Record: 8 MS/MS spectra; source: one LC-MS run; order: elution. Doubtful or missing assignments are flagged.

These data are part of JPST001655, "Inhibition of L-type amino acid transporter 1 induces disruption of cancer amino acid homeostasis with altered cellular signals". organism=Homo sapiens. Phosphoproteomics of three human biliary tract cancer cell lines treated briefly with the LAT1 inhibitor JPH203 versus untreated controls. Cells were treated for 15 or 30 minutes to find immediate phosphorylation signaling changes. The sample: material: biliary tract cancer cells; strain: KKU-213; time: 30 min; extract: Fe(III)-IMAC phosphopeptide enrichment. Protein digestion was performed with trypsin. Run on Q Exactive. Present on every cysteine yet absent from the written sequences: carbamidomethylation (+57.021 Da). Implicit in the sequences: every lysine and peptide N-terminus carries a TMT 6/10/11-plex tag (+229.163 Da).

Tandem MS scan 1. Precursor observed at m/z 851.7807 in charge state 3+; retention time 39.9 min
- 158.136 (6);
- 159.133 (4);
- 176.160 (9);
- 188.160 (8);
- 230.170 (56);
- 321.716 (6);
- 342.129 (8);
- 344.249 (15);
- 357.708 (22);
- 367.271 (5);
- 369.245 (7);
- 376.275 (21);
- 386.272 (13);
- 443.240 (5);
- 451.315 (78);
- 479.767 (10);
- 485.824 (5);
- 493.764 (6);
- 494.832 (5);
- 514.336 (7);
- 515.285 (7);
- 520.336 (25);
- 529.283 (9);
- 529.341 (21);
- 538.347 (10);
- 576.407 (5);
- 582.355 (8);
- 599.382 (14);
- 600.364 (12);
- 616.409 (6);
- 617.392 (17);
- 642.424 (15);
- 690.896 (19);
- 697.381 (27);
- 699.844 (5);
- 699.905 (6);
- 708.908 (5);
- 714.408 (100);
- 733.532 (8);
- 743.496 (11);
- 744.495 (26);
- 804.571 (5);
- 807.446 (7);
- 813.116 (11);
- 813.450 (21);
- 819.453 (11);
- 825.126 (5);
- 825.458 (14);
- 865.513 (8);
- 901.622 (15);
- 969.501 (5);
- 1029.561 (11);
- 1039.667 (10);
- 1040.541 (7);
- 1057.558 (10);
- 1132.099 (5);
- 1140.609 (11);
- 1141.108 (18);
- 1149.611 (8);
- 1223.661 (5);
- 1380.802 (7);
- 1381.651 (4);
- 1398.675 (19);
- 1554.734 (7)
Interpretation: RVNN(+0.98)GNT(+79.97)APEDSSPAKK
Posterior probability: 0.90
Alternatives: n/a
Fragment assignments: b(4) at 714.408; y(4)++ at 451.315; whole tag at 230.170; b(4)-NH3 at 697.381; b(4)++ at 357.708; y(6)-H2O++ at 529.341; y(1) at 376.275; y(4) at 901.622; b(3) at 599.382; b(1) at 386.272; y(6)++ at 538.347; b(3)-NH3 at 582.355; y(2) at 733.532; internal-PED at 342.129; b(13)-H3PO4 at 1554.734; b(16)-H3PO4++ at 1040.541; y(9)-H2O++ at 699.905; y(5)++ at 494.832; y(5)-H2O++ at 485.824; y(2)++ at 367.271; y(9)++ at 708.908; y(3) at 804.571; b(6)++ at 443.240

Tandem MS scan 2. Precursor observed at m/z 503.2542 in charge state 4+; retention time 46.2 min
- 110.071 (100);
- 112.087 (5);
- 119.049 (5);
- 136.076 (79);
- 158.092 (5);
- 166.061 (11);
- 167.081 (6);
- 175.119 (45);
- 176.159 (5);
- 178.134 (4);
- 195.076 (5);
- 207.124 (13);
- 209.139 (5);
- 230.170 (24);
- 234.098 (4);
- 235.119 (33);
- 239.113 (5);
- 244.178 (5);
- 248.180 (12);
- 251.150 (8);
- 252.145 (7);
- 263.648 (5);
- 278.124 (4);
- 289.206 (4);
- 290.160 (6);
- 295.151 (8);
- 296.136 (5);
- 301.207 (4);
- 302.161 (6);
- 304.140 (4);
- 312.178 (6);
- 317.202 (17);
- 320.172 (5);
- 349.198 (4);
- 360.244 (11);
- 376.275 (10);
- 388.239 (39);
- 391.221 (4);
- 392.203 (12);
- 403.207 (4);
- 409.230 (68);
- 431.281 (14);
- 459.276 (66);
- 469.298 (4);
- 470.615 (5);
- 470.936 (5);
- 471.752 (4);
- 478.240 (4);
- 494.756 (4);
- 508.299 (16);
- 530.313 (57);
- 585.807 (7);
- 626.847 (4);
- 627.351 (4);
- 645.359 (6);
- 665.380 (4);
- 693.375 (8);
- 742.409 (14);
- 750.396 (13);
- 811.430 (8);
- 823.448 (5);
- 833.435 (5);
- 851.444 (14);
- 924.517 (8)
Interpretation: SAAAYGTHLS(+79.97)PHVPHR
Posterior probability: 0.99
Alternatives: n/a
Fragment assignments: immonium H at 110.071; immonium Y at 136.076; y(3) at 409.230; b(3) at 459.276; b(4) at 530.313; y(1) at 175.119; b(2) at 388.239; internal-PH at 235.119; whole tag at 230.170; b(1) at 317.202; y(4) at 508.299; y(6) at 742.409; a(3) at 431.281; b(7) at 851.444; internal-PH-CO at 207.124; b(6) at 750.396; y(3)-NH3 at 392.203; a(2) at 360.244; y(7)-H3PO4 at 811.430; y(2)-NH3 at 295.151; b(5) at 693.375; internal-HL at 251.150; y(8)-H3PO4 at 924.517; b(10)-H3PO4++ at 585.807; y(5) at 645.359; y(2) at 312.178; a(7) at 823.448; internal-GTH at 296.136; internal-TH at 239.113; y(1)-NH3 at 158.092; b(7)-H2O at 833.435; immonium R-NH3 at 112.087; y(3)-H2O at 391.221; internal-GTH-H2O at 278.124; a(1) at 289.206; a(5) at 665.380; b(8)++ at 494.756

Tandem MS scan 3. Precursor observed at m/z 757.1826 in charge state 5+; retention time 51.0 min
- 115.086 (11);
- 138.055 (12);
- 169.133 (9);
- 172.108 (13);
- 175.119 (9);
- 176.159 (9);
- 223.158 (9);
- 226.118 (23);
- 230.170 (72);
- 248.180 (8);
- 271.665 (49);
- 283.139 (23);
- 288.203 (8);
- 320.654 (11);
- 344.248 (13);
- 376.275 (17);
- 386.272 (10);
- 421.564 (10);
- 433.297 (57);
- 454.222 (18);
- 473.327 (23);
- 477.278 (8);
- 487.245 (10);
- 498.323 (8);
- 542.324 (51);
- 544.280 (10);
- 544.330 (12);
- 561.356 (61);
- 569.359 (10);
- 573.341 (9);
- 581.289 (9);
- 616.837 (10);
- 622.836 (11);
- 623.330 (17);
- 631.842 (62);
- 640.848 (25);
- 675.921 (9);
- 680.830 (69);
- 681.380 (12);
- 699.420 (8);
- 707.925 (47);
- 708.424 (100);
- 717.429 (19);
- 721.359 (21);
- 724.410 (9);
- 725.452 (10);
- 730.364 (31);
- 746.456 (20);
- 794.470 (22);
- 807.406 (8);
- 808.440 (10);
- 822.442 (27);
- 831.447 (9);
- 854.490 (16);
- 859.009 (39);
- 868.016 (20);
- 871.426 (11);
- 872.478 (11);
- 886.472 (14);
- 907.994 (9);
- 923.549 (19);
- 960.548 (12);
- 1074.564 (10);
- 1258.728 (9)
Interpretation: RSS(+79.97)PSARPPDVPGQQPQAAKS(+79.97)PS(+79.97)PVQGK
Posterior probability: 0.85
Alternatives: RS(+79.97)SPSARPPDVPGQQPQAAKS(+79.97)PS(+79.97)PVQGK [0.10]
Fragment assignments for the leading candidate: whole tag at 230.170; b(10)++ at 680.830; b(10)-H3PO4++ at 631.842; y(3) at 561.356; y(2) at 433.297; b(3)-H3PO4 at 542.324; b(3)-H3PO4++ at 271.665; b(11)++ at 730.364; b(14)-H3PO4++ at 822.442; internal-PGQ at 283.139; internal-QP at 226.118; b(11)-H2O++ at 721.359; y(7)-H3PO4 at 923.549; b(10)+++ at 454.222; y(1) at 376.275; b(15)-H3PO4++ at 886.472; y(3)-NH3 at 544.330; b(11)-H3PO4++ at 681.380; b(14)++ at 871.426; b(3)++ at 320.654; b(11)+++ at 487.245; internal-PQAAK at 725.452; b(1) at 386.272; y(13)-H3PO4++ at 907.994; y(9)-H3PO4++ at 724.410; b(14)+++ at 581.289; b(7)-H3PO4++ at 477.278; b(13)++ at 807.406

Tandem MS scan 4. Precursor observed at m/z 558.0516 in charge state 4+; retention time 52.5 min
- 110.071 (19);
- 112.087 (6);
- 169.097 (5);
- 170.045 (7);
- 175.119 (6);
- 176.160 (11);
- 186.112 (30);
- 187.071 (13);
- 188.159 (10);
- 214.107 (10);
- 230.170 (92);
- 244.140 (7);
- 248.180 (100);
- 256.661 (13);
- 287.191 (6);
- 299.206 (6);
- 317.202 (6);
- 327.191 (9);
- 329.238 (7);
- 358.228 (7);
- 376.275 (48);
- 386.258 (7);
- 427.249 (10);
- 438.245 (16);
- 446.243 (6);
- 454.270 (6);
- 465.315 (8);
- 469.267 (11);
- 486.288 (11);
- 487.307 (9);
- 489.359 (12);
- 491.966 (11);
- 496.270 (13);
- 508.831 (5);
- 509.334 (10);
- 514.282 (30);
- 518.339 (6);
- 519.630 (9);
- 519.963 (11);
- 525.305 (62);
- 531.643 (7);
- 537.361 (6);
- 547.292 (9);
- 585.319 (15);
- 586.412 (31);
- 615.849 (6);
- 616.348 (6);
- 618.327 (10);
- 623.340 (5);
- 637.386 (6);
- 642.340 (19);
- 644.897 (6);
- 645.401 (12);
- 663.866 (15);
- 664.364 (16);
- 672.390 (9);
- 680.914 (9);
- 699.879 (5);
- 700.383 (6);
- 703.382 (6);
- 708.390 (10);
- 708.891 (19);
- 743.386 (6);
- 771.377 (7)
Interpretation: GAS(+79.97)SAGEASEKEPLK with an M+1 precursor
Posterior probability: 0.80
Alternatives: GASS(+79.97)AGEASEKEPLK with an M+1 precursor [0.20]
Fragment assignments for the leading candidate: whole tag at 230.170; y(1) at 376.275; y(3) at 586.412; b(4)-H3PO4 at 514.282; b(6)-H3PO4 at 642.340; b(5)-H3PO4 at 585.319; y(7)++ iso1 at 645.401; y(2) at 489.359; b(3)-H3PO4 at 427.249; b(7)-H3PO4 at 771.377; b(2) at 358.228; y(7)++ at 644.897; internal-EKE at 616.348; internal-SEKE at 703.382; b(1) at 287.191

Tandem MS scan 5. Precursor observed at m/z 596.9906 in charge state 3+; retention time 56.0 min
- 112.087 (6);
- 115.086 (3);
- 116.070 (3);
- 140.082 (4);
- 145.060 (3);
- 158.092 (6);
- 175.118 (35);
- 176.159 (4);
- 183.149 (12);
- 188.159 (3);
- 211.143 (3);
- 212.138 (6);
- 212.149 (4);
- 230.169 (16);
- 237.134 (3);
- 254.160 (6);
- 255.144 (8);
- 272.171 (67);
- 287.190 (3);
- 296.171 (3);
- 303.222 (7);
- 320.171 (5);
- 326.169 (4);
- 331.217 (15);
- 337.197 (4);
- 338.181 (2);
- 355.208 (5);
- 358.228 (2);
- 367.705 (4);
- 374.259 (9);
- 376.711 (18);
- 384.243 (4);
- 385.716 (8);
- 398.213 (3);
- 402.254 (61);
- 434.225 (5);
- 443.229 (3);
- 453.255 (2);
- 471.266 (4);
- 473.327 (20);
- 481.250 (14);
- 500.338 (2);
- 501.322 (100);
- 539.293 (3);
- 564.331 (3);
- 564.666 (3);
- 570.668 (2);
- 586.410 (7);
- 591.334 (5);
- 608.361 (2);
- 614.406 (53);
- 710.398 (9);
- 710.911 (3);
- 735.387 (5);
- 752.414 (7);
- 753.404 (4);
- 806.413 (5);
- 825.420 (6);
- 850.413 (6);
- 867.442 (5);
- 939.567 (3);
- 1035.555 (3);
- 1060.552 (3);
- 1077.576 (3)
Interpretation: TAVIPIN(+0.98)GS(+79.97)PRTPR
Posterior probability: 0.80
Alternatives: n/a
Fragment assignments: b(3) at 501.322; y(2) at 272.171; b(2) at 402.254; b(4) at 614.406; y(1) at 175.118; a(3) at 473.327; y(7)-H3PO4++ at 376.711; whole tag at 230.169; b(1) at 331.217; internal-IP-CO at 183.149; a(2) at 374.259; y(2)-NH3 at 255.144; a(4) at 586.410; a(1) at 303.222; y(7)-H3PO4 at 752.414; y(2)-H2O at 254.160; immonium R-NH3 at 112.087; y(1)-NH3 at 158.092; y(8)-H3PO4++ at 434.225; y(8)-H3PO4 at 867.442; y(3)-H2O at 355.208; internal-PIN(+0.98) at 326.169; b(2)-H2O at 384.243; p-H3PO4+++ iso1 at 564.666; y(10)-H3PO4++ at 539.293; y(10)-H3PO4 at 1077.576; internal-IP at 211.143; p-H3PO4+++ at 564.331; b(7) at 939.567; y(5)-H2O at 608.361

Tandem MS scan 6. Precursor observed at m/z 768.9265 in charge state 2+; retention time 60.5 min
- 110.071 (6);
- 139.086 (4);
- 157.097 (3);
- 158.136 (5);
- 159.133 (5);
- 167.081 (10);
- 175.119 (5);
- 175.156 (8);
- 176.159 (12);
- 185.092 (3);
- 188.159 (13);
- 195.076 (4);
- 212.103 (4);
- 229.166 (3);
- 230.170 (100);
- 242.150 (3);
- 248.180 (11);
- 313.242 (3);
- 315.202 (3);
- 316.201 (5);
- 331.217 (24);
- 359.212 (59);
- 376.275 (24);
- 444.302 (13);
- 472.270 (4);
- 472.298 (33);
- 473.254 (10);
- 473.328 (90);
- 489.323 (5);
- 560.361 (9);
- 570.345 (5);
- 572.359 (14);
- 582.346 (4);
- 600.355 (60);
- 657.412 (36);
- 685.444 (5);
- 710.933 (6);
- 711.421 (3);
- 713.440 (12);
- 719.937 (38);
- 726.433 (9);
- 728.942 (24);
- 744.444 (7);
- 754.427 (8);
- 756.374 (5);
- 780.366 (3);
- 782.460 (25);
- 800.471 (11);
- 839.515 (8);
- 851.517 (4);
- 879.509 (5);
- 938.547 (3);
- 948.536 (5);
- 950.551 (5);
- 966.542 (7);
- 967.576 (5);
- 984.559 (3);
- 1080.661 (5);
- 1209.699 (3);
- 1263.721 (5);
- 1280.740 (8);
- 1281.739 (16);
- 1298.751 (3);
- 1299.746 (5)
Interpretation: EIQIS(+79.97)PSPK
Posterior probability: 0.99
Alternatives: n/a
Fragment assignments: whole tag at 230.170; y(2) at 473.328; b(3) at 600.355; b(1) at 359.212; p-H3PO4++ at 719.937; y(4) at 657.412; b(2) at 472.298; b(5)-H3PO4 at 782.460; y(1) at 376.275; a(1) at 331.217; a(3) at 572.359; a(2) at 444.302; b(4) at 713.440; internal-PS-H2O at 167.081; y(3) at 560.361; y(5)-H3PO4 at 726.433; y(6)-H3PO4 at 839.515; b(7)-H3PO4 at 966.542; b(6)-H3PO4 at 879.509; a(4) at 685.444; y(7)-H3PO4 at 967.576; y(8)-H3PO4 at 1080.661; b(3)-H2O at 582.346; internal-PS-CO at 157.097; internal-IQ at 242.150; internal-PS at 185.092

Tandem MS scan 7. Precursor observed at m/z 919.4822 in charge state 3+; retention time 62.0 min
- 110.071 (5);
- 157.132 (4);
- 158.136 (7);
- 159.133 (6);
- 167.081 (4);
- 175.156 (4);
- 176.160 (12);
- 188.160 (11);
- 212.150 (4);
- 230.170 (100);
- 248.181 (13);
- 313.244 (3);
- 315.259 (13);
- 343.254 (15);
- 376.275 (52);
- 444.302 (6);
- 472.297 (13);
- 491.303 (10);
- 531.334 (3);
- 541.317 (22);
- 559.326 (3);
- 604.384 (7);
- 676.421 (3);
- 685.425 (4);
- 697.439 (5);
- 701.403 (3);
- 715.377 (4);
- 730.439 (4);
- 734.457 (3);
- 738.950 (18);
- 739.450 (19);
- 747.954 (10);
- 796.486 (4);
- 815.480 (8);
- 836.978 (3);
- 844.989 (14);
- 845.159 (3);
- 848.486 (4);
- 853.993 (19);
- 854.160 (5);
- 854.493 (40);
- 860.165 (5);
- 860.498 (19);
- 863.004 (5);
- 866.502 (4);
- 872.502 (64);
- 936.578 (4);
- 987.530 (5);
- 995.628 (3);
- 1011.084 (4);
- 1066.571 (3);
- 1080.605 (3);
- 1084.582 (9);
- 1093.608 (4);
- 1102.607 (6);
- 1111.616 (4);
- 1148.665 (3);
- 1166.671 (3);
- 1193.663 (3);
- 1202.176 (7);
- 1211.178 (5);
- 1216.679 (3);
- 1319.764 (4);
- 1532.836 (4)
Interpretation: IES(+79.97)PKLERT(+79.97)PN(+0.98)GPNIDK
Posterior probability: 0.90
Alternatives: n/a
Fragment assignments: whole tag at 230.170; y(6) at 872.502; y(1) at 376.275; y(6)-H2O at 854.493; b(3)-H3PO4 at 541.317; b(1) at 343.254; b(2) at 472.297; a(1) at 315.259; y(2) at 491.303; y(8) at 1084.582; y(5) at 815.480; y(3) at 604.384; a(2) at 444.302; y(7) at 987.530; internal-PKLE at 697.439; b(5) at 1093.608; y(8)-H2O at 1066.571; b(5)-H3PO4 at 995.628; y(4)-NH3 at 701.403

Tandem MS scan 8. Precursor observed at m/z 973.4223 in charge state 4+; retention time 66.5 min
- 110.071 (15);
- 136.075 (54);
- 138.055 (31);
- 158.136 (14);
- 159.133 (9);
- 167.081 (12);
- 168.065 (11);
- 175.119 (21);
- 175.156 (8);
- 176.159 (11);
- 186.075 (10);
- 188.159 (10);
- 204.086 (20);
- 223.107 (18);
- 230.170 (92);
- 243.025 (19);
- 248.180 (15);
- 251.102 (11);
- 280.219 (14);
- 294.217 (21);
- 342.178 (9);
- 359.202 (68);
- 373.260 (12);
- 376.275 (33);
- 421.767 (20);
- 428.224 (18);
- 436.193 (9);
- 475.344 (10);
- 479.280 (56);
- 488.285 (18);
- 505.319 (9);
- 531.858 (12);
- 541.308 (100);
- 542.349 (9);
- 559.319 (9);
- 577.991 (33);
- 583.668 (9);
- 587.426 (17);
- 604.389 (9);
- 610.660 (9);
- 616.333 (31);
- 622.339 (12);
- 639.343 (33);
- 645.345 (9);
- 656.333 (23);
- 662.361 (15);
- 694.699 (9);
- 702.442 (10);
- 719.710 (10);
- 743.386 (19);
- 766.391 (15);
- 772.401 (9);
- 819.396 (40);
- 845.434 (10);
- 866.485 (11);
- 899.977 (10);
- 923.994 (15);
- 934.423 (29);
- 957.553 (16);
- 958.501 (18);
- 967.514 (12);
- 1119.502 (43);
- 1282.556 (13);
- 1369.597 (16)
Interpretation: KWS(+79.97)DSSKQDDSPS(+79.97)GASYGQDYDLS(+79.97)PSR
Posterior probability: 0.55
Alternatives: KWS(+79.97)DSSKQDDS(+79.97)PSGASYGQDYDLS(+79.97)PSR [0.20]; KWS(+79.97)DSSKQDDSPSGAS(+79.97)YGQDYDLS(+79.97)PSR [0.05]
Fragment assignments for the leading candidate: y(5)-H3PO4 at 541.308; whole tag at 230.170; y(3) at 359.202; b(4)-H3PO4++ at 479.280; immonium Y at 136.075; y(10)-H3PO4 at 1119.502; y(7)-H3PO4 at 819.396; y(8)-H3PO4 at 934.423; y(6)-H3PO4 at 656.333; y(1) at 175.119; b(1)++ at 294.217; b(3)-H3PO4++ at 421.767; internal-SY-CO at 223.107; y(4)-H3PO4 at 428.224; b(1) at 587.426; b(4)-H3PO4 at 957.553; y(12)-H3PO4 at 1369.597; b(10)-H3PO4++ at 923.994; y(11)-H3PO4 at 1282.556; b(11)-H3PO4++ at 967.514; internal-SY at 251.102; b(9)-H3PO4++ at 866.485; y(3)-NH3 at 342.178